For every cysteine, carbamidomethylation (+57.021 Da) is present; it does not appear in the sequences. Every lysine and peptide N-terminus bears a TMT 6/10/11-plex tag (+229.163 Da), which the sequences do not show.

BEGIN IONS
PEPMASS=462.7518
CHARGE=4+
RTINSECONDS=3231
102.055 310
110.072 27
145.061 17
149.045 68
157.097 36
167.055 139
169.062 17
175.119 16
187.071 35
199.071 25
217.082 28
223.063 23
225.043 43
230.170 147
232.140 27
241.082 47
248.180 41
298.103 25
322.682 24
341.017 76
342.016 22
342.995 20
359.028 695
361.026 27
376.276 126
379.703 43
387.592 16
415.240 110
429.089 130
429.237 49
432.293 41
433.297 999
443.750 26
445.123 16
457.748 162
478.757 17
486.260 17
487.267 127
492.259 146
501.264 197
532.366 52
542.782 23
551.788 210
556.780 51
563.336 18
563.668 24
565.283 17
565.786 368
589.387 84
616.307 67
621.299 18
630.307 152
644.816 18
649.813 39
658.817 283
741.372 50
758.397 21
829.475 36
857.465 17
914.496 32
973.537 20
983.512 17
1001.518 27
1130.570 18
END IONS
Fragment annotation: y1 +K (376.28), y2 +G (433.30), y3 +V (532.37), y4 +G (589.39), b3(2+) +REE (322.68), b5 +GG (758.40), b5(2+) (379.70), b6 +V (857.47), b6(2+) (429.24), b7 +G (914.50), b7(2+) (457.75), b8 +S (1001.52), b8(2+) (501.26), b9 +E (1130.57), b9(2+) (565.79), b10(2+) +E (630.31), b11(2+) +G (658.82), b5-NH3 (741.37), b8-H2O (983.51), b8-H2O(2+) (492.26), b9-H2O(2+) (556.78), b10-H2O(2+) (621.30), b11-H2O(2+) (649.81), a6 (829.48), GS internal (145.06), GV internal (157.10), EG-H2O internal (169.06), EG internal (187.07), SE-H2O internal (199.07), SE internal (217.08), E immonium (102.06), cleaved tag (230.17)
Candidate peptides:
1. REEGGVGSEEGVGK 99%
Mods: only the fixed ones
Elemental formula: C71[13C]8H132N20[15N]2O28
Theoretical neutral mass: 1846.9790 Da
Precursor error: -0.5 ppm
Matched intensity: 62%
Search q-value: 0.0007
Precursor neutral mass: 1846.978 Da
Order not fixed by the main ion series: R1-E3

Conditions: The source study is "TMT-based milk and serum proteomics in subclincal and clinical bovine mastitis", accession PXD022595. The biological source of the sample is Bos taurus. Sample details: material: serum. The enzyme used for digestion was trypsin. Recorded on Q Exactive.